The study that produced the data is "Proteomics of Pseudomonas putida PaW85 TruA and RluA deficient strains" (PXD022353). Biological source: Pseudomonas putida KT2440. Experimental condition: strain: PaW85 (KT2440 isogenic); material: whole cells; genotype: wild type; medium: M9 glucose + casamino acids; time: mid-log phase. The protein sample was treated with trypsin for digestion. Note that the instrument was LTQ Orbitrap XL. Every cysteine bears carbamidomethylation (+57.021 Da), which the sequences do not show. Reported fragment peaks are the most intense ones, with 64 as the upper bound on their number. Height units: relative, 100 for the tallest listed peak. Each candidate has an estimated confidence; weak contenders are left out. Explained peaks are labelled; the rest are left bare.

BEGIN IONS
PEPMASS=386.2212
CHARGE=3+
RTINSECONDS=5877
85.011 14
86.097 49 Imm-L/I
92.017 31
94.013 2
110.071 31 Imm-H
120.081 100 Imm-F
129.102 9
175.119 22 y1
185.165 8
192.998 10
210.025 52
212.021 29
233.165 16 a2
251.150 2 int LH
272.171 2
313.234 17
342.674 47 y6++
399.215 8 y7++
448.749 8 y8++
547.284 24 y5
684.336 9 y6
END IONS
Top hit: FLVLHGTVDR, 0.99
Mods: none | Chemical formula: C53H85N15O14 | Matched intensity: 64% | Backbone bonds with an ion: 5 of 9 | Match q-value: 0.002 | Source protein: Lipid/polyisoprenoid-binding YceI-like domain-containing protein (PP_0891, Q88PF9) | Position in protein: 48-57 | Species: Pseudomonas putida | Observed mass: 1155.642 Da